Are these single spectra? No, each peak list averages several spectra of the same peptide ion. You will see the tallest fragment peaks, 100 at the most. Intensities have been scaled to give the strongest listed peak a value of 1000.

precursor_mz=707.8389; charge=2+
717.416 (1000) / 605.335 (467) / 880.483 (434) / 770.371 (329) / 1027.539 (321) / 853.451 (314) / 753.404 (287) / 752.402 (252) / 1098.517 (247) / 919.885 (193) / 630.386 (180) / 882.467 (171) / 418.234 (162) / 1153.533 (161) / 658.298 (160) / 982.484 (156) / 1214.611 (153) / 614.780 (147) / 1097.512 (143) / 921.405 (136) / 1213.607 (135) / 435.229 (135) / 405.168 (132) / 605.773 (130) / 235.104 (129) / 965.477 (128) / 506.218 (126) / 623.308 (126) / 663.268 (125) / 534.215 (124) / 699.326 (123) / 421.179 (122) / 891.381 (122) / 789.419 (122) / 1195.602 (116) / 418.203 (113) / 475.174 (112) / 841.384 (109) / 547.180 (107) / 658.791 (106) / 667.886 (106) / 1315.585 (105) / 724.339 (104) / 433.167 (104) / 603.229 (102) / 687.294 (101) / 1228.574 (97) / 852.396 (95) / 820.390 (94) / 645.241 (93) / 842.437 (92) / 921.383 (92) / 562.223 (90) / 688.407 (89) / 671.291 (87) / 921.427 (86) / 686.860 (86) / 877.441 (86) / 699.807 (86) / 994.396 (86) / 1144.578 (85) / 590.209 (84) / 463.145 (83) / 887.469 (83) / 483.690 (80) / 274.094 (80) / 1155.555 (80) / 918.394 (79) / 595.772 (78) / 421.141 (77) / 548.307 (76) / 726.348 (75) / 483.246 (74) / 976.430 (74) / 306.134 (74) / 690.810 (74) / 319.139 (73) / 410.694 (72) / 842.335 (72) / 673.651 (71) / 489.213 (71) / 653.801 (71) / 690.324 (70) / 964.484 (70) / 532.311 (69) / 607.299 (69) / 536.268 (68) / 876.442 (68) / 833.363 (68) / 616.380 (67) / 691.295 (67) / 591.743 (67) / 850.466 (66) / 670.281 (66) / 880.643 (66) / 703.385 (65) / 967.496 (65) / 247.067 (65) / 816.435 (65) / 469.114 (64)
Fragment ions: [(435.229, "y3"), (548.307, "y4"), (605.335, "y5"), (752.402, "y6"), (853.451, "y7"), (982.484, "y8"), (1097.512, "y9"), (1228.574, "y10"), (614.780, "y10++"), (1315.585, "y11"), (658.298, "y11++"), (433.167, "b4"), (562.223, "b5"), (663.268, "b6"), (418.203, "y3-NH3"), (688.407, "y6-CH4SO"), (418.234, "y7-H2O++"), (964.484, "y8-H2O"), (965.477, "y8-NH3"), (483.246, "y8-NH3++"), (605.773, "y10-H2O++"), (645.241, "b6-H2O"), (405.168, "a4"), (534.215, "a5"), (699.326, "precursor-NH3++"), (463.145, "internal-SMDE"), (658.791, "y11++ 13C")]
Proposed peptides: {"VSMDETFGLM(+15.99)LR": "99%"}
Matched intensity: 30%
Residues the ladder does not order: M10-R12

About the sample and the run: The sample is from Zea mays. For these spectra the fragmentation method was CID.